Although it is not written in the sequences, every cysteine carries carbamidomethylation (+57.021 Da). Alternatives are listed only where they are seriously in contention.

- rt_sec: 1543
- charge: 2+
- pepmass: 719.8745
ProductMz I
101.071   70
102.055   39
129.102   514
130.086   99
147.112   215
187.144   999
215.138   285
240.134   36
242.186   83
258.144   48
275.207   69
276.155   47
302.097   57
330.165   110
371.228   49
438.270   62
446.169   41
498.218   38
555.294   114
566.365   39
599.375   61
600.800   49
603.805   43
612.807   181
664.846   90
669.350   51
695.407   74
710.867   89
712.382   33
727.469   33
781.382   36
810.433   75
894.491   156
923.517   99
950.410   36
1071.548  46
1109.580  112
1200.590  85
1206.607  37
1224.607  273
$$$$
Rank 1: TLDGELDEKYKK
Assignment confidence: 99%
Competing matches: none found
Formula: C63H103N15O23
Mass error: -0.5 ppm
Share of listed intensity explained: 80%
Protein: Laminin subunit beta-1 (LAMB1, P07942)
Protein's organism: Homo sapiens
Neutral mass: 1437.734 Da
Fragment assignments: 102.055 [imm E], 129.102 [y1-H2O+], 130.086 [y1-NH3+], 147.112 [y1+], 187.144 [a2+], 215.138 [b2+], 240.134 [EK-H2O internal], 258.144 [EK internal], 275.207 [y2+], 302.097 [DGE internal], 330.165 [b3+], 438.270 [y3+], 498.218 [b5-H2O+], 555.294 [y9++], 566.365 [y4+], 603.805 [y10-H2O++], 612.807 [y10++], 669.350 [y11++], 695.407 [y5+], 710.867 [precursor-H2O++], 810.433 [y6+], 923.517 [y7+], 1109.580 [y9+], 1206.607 [y10-H2O+], 1224.607 [y10+]

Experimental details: The material is from Homo sapiens. Conditions of this sample: method: strong cation exchange fractionation; extract: strong cation exchange peptide fraction; fraction: SCX fraction 5. Proteins were digested with trypsin. The spectra were recorded with HCD fragmentation.